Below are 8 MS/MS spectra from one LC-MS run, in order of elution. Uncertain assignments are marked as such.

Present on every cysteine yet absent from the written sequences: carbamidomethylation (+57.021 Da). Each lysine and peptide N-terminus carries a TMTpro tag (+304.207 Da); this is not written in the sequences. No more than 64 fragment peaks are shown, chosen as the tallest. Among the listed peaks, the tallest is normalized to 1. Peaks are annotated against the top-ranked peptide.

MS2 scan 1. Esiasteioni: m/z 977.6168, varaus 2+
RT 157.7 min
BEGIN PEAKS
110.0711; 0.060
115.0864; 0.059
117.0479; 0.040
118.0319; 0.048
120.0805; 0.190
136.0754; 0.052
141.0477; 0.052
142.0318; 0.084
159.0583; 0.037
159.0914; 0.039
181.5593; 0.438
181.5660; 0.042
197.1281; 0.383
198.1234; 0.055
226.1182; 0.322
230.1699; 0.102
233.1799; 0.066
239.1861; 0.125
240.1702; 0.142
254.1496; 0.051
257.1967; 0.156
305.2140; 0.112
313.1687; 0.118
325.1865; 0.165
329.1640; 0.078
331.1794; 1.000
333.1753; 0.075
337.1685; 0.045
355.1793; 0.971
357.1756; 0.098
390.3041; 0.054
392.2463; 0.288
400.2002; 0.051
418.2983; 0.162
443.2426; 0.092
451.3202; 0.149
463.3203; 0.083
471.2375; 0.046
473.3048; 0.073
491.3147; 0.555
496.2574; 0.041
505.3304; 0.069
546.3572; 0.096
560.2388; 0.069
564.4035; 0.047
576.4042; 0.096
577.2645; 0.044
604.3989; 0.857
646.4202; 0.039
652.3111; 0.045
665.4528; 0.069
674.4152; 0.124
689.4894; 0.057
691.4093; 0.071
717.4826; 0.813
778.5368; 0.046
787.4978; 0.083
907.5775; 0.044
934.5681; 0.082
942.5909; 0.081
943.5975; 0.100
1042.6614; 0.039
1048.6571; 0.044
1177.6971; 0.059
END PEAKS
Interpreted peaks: 451.3202 [y1 +K] | 564.4035 [y2 +L] | 665.4528 [y3 +T] | 778.5368 [y4 +L] | 907.5775 [y5 +E] | 418.2983 [b1 +L] | 546.3572 [b2 +Q] | 674.4152 [b3 +Q] | 787.4978 [b4 +I] | 934.5681 [b5 +F] | 390.3041 [a1] | 646.4202 [a3] | 120.0805 [immonium F] | 305.2140 [whole tag]
Sequence: LQQIFIELTLK
Certainty: 60%
Not ruled out: LQQLFIELTLK, 30%
Leucine and isoleucine cannot be told apart here.

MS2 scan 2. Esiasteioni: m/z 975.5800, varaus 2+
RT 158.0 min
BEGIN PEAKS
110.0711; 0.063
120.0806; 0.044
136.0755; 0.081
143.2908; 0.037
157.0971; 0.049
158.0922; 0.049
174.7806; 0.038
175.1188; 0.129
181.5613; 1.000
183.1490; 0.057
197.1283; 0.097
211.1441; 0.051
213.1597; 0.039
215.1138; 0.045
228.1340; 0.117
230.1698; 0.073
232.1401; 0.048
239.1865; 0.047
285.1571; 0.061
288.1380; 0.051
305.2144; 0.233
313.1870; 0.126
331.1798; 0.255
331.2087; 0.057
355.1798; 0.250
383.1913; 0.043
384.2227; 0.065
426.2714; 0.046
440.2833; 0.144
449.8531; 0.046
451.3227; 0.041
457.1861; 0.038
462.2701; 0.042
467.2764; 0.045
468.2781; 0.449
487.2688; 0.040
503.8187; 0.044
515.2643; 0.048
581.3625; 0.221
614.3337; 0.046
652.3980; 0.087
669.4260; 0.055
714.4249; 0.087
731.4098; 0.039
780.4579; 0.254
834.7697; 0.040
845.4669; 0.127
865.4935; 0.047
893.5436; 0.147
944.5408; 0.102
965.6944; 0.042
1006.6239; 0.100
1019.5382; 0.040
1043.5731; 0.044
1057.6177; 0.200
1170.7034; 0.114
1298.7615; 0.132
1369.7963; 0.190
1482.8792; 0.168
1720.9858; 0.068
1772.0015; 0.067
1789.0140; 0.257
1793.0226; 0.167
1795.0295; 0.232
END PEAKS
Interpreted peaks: 175.1188 [y1 +R] | 232.1401 [y2 +G] | 331.2087 [y3 +V] | 714.4249 [y7] | 845.4669 [y8 +M] | 944.5408 [y9 +V] | 1057.6177 [y10 +I] | 1170.7034 [y11 +I] | 1298.7615 [y12 +Q] | 1369.7963 [y13 +A] | 1482.8792 [y14 +L] | 468.2781 [b1 +Y] | 581.3625 [b2 +L] | 652.3980 [b3 +A] | 780.4579 [b4 +Q] | 893.5436 [b5 +I] | 1006.6239 [b6 +I] | 158.0922 [y1-NH3] | 215.1138 [y2-NH3] | 440.2833 [a1] | 157.0971 [internal GV] | 213.1597 [internal IV] | 228.1340 [internal VQ] | 285.1571 [internal GVQ] | 288.1380 [internal VMG] | 313.1870 [internal LAQ] | 384.2227 [internal GVQV] | 426.2714 [internal LAQI] | 136.0755 [immonium Y] | 305.2144 [whole tag]
Sequence: YLAQIIVMGVQVVGR
Certainty: 99%

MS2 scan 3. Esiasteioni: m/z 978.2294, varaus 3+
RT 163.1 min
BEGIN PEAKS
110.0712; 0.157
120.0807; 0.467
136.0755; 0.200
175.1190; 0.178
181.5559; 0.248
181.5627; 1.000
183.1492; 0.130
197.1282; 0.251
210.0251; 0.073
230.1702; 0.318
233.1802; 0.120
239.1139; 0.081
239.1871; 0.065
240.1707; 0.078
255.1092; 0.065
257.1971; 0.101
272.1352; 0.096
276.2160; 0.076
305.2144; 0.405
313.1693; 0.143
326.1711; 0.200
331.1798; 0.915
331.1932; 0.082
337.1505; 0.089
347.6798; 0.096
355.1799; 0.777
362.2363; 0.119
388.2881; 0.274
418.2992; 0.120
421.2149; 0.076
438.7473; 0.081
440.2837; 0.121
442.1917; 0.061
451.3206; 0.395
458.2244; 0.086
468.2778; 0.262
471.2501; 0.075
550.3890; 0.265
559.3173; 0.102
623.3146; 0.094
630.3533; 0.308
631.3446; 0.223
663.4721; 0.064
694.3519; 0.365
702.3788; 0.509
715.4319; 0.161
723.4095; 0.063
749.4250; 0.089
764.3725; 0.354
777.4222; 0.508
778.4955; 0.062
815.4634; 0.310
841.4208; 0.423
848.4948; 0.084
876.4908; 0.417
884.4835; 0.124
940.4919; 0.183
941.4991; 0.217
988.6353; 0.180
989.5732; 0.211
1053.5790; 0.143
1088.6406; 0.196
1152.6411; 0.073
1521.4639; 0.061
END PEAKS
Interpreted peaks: 715.4319 [y3 +KYT] | 362.2363 [b1 +G] | 623.3146 [b4 +M(ox)GG] | 694.3519 [b5 +A] | 841.4208 [b6 +F] | 940.4919 [b7 +V] | 1053.5790 [b8 +L] | 1152.6411 [b9 +V] | 559.3173 [b4-CH4SO] | 630.3533 [b5-CH4SO] | 777.4222 [b6-CH4SO] | 876.4908 [b7-CH4SO] | 989.5732 [b8-CH4SO] | 1088.6406 [b9-CH4SO] | 120.0807 [immonium F] | 136.0755 [immonium Y] | 305.2144 [whole tag] | 941.4991 [b7 13C]
Sequence: GM(ox)GGAFVLVLYDEIKKYT
Certainty: 90%

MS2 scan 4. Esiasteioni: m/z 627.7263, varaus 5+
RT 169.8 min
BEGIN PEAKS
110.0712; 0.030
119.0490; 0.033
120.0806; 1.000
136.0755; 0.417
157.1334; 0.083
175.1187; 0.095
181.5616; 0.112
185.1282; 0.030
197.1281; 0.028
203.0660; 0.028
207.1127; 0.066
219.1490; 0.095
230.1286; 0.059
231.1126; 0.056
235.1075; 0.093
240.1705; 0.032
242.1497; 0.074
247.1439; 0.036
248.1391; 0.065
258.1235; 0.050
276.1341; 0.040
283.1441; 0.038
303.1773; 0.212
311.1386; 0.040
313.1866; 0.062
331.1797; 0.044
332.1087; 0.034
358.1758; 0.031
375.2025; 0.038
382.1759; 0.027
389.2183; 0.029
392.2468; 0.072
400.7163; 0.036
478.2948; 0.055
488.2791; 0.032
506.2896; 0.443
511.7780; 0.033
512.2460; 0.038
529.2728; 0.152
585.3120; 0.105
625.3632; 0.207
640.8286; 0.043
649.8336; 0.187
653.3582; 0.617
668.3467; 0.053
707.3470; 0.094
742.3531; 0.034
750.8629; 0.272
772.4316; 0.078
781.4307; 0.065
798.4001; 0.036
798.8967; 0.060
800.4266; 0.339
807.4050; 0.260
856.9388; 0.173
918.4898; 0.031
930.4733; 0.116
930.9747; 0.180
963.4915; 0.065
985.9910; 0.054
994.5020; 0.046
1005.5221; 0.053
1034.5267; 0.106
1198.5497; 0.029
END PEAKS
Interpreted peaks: 175.1187 [y1 +R] | 303.1773 [y2 +Q] | 529.2728 [y4 +PE] | 511.7780 [y8 2+] | 585.3120 [y9 2+ +F] | 649.8336 [y10 2+ +E] | 707.3470 [y11 2+ +D] | 750.8629 [y12 2+ +S] | 807.4050 [y13 2+ +L] | 856.9388 [y14 2+ +V] | 930.4733 [y15 2+ +F] | 994.5020 [y16 2+ +Q] | 392.2468 [b1 +S] | 506.2896 [b2 +N] | 653.3582 [b3 +F] | 800.4266 [b4 +F] | 963.4915 [b5 +Y] | 1034.5267 [b6 +A] | 512.2460 [y4-NH3] | 668.3467 [y5-NH3] | 781.4307 [y6-NH3] | 918.4898 [y7-NH3] | 1005.5221 [y8-NH3] | 640.8286 [y10-H2O 2+] | 742.3531 [y12-NH3 2+] | 798.4001 [y13-H2O 2+] | 798.8967 [y13-NH3 2+] | 985.9910 [y16-NH3 2+] | 488.2791 [b2-H2O] | 478.2948 [a2] | 625.3632 [a3] | 772.4316 [a4] | 157.1334 [internal AI-CO] | 185.1282 [internal AI] | 203.0660 [internal SD] | 207.1127 [internal YA-CO] | 219.1490 [internal FV-CO] | 235.1075 [internal YA] | 242.1497 [internal IQ] | 247.1439 [internal FV] | 248.1391 [internal QF-CO] | 276.1341 [internal QF] | 283.1441 [internal FY-CO] | 311.1386 [internal FY] | 313.1866 [internal AIQ] | 332.1087 [internal SDE] | 375.2025 [internal QFV] | 382.1759 [internal FYA] | 389.2183 [internal IQF] | 110.0712 [immonium H] | 120.0806 [immonium F] | 136.0755 [immonium Y] | 930.9747 [y15 2+ 13C]
Sequence: SNFFYAIQFVLSDEFSHLRPEQR
Certainty: 99%

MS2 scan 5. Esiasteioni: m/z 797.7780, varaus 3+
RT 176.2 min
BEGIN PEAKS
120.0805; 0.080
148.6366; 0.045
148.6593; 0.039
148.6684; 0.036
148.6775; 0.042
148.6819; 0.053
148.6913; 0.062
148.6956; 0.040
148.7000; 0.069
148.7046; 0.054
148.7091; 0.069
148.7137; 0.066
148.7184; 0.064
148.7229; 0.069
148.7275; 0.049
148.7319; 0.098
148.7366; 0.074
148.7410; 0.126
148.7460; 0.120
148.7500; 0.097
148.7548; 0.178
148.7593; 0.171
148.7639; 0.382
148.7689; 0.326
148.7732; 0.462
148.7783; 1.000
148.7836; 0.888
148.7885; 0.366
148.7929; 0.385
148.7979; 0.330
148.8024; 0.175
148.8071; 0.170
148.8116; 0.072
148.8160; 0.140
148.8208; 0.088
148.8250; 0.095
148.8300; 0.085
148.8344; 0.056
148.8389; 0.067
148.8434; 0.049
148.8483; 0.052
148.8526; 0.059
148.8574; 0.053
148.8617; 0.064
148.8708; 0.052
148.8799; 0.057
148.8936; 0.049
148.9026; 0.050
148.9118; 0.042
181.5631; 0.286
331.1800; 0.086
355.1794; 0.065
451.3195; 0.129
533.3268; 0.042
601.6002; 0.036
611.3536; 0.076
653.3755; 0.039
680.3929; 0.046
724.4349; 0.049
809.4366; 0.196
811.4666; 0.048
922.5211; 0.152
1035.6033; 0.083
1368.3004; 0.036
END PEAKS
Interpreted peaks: 451.3195 [y1 +K] | 611.3536 [y2 +C] | 724.4349 [y3 +L] | 811.4666 [y4 +S] | 533.3268 [b2 +EV] | 680.3929 [b3 +F] | 809.4366 [b4 +E] | 922.5211 [b5 +L] | 1035.6033 [b6 +L] | 120.0805 [immonium F]
Sequence: EVFELLEM(ox)GVLSLCK
Certainty: 90%

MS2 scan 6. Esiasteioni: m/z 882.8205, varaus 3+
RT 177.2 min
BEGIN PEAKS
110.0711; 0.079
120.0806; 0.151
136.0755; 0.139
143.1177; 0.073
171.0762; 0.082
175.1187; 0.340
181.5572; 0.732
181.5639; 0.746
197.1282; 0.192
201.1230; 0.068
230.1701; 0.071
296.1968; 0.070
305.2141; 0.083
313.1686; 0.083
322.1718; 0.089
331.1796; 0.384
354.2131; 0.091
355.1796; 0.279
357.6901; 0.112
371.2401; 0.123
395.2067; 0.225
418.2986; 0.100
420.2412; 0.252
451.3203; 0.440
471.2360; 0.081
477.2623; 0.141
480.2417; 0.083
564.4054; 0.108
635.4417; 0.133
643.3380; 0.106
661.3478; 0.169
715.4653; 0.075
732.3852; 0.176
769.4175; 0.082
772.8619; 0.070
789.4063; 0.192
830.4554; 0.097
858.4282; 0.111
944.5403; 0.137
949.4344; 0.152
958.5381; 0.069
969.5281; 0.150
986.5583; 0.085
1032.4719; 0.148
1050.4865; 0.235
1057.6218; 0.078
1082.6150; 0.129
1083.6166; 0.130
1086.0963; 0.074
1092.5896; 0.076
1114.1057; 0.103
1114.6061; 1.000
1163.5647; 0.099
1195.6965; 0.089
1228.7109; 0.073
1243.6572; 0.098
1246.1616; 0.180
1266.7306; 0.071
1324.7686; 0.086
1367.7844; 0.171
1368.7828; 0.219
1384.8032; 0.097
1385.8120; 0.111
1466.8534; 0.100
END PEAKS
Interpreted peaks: 175.1187 [y1 +R] | 371.2401 [y3 +PV] | 986.5583 [y9] | 1384.8032 [y13] | 1114.1057 [y22 2+] | 420.2412 [b1 +D] | 477.2623 [b2 +G] | 661.3478 [b4 +PS] | 732.3852 [b5 +A] | 789.4063 [b6 +G] | 949.4344 [b7 +C] | 1050.4865 [b8 +T] | 1163.5647 [b9 +I] | 354.2131 [y3-NH3] | 769.4175 [y7-NH3] | 969.5281 [y9-NH3] | 1082.6150 [y10-NH3] | 1195.6965 [y11-NH3] | 1266.7306 [y12-NH3] | 1367.7844 [y13-NH3] | 1466.8534 [y14-NH3] | 643.3380 [b4-H2O] | 1032.4719 [b8-H2O] | 305.2141 [whole tag] | 1083.6166 [y10-NH3 13C] | 1368.7828 [y13-NH3 13C] | 1385.8120 [y13 13C]
Sequence: DGPSAGCTIVTALLSLAMGRPVR
Certainty: 99%

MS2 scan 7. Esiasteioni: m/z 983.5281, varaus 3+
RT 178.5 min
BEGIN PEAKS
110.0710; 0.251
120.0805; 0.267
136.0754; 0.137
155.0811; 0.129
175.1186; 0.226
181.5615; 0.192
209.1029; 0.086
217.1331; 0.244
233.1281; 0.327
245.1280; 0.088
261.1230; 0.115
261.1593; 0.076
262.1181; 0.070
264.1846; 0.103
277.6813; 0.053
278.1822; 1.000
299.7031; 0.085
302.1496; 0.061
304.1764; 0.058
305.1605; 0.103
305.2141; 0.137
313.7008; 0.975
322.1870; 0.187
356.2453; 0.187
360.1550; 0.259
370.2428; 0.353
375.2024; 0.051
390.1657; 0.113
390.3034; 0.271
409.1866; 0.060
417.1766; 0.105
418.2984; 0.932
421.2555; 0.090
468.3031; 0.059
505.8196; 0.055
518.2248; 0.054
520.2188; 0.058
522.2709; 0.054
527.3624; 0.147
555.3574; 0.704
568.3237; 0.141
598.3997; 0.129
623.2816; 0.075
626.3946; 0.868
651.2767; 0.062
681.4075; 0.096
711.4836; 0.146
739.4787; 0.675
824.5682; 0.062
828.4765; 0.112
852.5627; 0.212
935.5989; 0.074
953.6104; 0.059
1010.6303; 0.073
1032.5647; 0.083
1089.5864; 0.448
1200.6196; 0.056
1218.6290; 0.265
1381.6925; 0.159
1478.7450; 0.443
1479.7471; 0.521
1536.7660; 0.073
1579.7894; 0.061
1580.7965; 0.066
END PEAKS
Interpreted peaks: 175.1186 [y1 +R] | 322.1870 [y2 +F] | 421.2555 [y3 +V] | 568.3237 [y4 +F] | 681.4075 [y5 +L] | 828.4765 [y6 +F] | 1032.5647 [y8 +GF] | 1089.5864 [y9 +G] | 1218.6290 [y10 +E] | 1381.6925 [y11 +Y] | 1478.7450 [y12 +P] | 1579.7894 [y13 +T] | 418.2984 [b1 +I] | 555.3574 [b2 +H] | 278.1822 [b2 2+] | 626.3946 [b3 +A] | 313.7008 [b3 2+] | 739.4787 [b4 +L] | 370.2428 [b4 2+] | 852.5627 [b5 +I] | 953.6104 [b6 +T] | 1010.6303 [b7 +G] | 505.8196 [b7 2+] | 304.1764 [y2-H2O] | 305.1605 [y2-NH3] | 1200.6196 [y10-H2O] | 935.5989 [b6-H2O] | 468.3031 [b6-H2O 2+] | 390.3034 [a1] | 527.3624 [a2] | 598.3997 [a3] | 711.4836 [a4] | 824.5682 [a5] | 155.0811 [internal GP] | 209.1029 [internal HA] | 217.1331 [internal PF-CO] | 233.1281 [internal PY-CO] | 245.1280 [internal PF] | 261.1230 [internal PY] | 261.1593 [internal FL] | 262.1181 [internal GGF] | 302.1496 [internal GPF] | 360.1550 [internal PFD] | 390.1657 [internal PYE] | 409.1866 [internal GGFF] | 417.1766 [internal GPFD] | 651.2767 [internal PYEGGF] | 110.0710 [immonium H] | 120.0805 [immonium F] | 136.0754 [immonium Y] | 305.2141 [whole tag] | 1479.7471 [y12 13C] | 1580.7965 [y13 13C]
Sequence: IHALITGPFDTPYEGGFFLFVFR
Certainty: 99%

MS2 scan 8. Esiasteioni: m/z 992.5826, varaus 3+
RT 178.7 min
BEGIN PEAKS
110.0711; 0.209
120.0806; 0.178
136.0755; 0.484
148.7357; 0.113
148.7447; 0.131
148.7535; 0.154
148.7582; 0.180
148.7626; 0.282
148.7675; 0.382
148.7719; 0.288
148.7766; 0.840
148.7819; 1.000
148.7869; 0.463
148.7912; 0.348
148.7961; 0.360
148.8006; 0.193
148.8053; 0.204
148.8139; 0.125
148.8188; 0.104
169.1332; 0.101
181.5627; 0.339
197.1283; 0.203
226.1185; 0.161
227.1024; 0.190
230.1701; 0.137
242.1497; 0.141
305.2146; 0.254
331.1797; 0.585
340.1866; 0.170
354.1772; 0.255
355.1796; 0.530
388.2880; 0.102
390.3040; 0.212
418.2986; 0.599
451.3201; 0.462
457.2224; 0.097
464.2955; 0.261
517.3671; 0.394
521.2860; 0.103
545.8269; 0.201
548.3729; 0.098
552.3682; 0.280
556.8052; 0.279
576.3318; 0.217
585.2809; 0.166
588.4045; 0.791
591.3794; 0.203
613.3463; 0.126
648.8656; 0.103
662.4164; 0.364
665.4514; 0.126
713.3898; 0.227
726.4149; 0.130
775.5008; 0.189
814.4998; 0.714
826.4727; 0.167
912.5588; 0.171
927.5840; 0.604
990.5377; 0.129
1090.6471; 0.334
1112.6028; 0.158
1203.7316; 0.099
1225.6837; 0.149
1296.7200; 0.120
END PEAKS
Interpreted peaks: 451.3201 [y1 +K] | 726.4149 [y4 +AGM(ox)] | 418.2986 [b1 +I] | 517.3671 [b2 +V] | 588.4045 [b3 +A] | 814.4998 [b5 +PE] | 927.5840 [b6 +L] | 1090.6471 [b7 +Y] | 1203.7316 [b8 +I] | 591.3794 [y3-CH4SO] | 662.4164 [y4-CH4SO] | 775.5008 [y5-CH4SO] | 912.5588 [y6-CH4SO] | 390.3040 [a1] | 242.1497 [internal GAI] | 340.1866 [internal PEL] | 110.0711 [immonium H] | 136.0755 [immonium Y] | 305.2146 [whole tag]
Sequence: IVAPELYIAVGISGAIQHLAGM(ox)K
Certainty: 90%

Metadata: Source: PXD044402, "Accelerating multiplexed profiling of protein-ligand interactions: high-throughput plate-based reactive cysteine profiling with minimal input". The sample was prepared from Homo sapiens. Sample conditions: strain: HEK293T; material: cell lysate; extract: DBIA-labelled cysteine peptides, streptavidin enrichment. The proteins were cleaved with trypsin. Note that the data were acquired on Orbitrap Eclipse with HCD fragmentation.